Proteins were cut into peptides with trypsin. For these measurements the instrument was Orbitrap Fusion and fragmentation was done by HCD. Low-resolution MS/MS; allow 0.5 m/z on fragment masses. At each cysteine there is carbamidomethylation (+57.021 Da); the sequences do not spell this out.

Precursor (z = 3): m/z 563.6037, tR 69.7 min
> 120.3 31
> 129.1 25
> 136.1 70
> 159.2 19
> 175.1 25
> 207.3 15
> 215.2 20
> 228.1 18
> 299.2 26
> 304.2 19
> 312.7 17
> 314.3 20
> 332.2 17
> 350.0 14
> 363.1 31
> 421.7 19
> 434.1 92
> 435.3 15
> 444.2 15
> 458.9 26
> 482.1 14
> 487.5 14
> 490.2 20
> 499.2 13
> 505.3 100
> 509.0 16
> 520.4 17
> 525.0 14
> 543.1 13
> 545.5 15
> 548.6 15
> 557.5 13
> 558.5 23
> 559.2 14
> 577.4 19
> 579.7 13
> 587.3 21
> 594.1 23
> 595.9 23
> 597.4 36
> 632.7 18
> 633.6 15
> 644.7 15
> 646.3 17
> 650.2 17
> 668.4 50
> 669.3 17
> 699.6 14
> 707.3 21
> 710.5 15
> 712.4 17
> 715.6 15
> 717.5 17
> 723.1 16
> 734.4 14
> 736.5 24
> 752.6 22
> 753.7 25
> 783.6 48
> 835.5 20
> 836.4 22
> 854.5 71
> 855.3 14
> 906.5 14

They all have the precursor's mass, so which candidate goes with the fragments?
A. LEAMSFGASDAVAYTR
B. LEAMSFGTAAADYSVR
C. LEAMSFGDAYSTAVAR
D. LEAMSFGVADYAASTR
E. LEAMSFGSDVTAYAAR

D
The b and y ion matches total 5 for A, 6 for B, 5 for C, 12 for D and 7 for E.

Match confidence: 0.99
Peak assignments:
m/z 175.1: y1
m/z 363.1: y3
m/z 434.1: y4
m/z 505.3: y5
m/z 668.4: y6
m/z 783.6: y7
m/z 854.5: y8
m/z 579.7: y11 2+
m/z 314.3: b3
m/z 736.5: b7
m/z 835.5: b8
m/z 906.5: b9
m/z 215.2: a2
m/z 120.3: imm F
m/z 136.1: imm Y
m/z 435.3: y4 isotope
m/z 669.3: y6 isotope
m/z 855.3: y8 isotope